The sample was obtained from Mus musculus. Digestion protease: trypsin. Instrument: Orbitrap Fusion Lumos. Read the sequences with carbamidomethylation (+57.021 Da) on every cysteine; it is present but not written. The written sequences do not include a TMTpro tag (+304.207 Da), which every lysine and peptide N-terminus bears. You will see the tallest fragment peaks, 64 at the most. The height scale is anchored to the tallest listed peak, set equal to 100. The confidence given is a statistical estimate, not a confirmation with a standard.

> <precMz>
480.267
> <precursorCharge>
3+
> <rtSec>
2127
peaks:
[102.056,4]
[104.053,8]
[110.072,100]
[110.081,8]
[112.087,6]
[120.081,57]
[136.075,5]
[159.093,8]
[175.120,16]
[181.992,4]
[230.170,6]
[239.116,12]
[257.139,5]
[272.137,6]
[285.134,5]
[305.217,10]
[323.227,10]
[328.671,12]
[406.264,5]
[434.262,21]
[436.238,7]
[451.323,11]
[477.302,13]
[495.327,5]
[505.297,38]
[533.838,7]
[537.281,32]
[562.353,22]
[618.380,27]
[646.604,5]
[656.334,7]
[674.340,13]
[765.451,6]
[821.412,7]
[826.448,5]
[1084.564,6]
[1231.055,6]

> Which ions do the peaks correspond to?
102.056: E immonium
110.072: H immonium
112.087: R-NH3 immonium
120.081: F immonium
175.120: y1
239.116: internal HT
257.139: internal FH-CO
272.137: y2-NH3
285.134: internal FH
305.217: intact tag
328.671: y5-H2O(2+)
406.264: a1
434.262: b1
477.302: a2
505.297: b2
537.281: y4
618.380: b3
656.334: y5-H2O
674.340: y5
765.451: b4
821.412: y6

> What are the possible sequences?
EALFHTFNR (prob. 99%)

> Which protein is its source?
Rho GTPase-activating protein 10 (Arhgap10, Q6Y5D8), residues 371 to 379.

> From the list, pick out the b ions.
b1, b2, b3 and b4.

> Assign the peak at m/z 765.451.
m/z 765.451 is identified as b4, representing the first 4 residues (EALF), charge 1+.